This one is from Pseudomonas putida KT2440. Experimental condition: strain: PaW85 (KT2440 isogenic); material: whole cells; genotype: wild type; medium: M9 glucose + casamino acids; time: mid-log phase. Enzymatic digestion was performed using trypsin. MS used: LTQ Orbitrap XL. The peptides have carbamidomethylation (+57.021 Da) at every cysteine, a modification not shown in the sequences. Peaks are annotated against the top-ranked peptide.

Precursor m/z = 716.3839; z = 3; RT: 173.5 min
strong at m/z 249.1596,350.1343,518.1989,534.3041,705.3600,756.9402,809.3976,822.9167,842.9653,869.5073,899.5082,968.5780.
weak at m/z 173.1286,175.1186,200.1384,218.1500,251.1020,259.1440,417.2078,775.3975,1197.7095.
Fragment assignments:
y2: 218.1500
y8: 869.5073
y9: 968.5780
y11: 1197.7095
y14²⁺: 756.9402
y16²⁺: 842.9653
y17²⁺: 899.5082
b3: 350.1343
y2-H2O: 200.1384
Top hit: ADYLGDPAFTKVPVDQLVAK
Confidence: fairly confident
Alternatives: none close
Mods: none
Elemental formula: C99H155N23O30
Monoisotopic mass: 2146.1310 Da
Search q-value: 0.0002
Species: Pseudomonas putida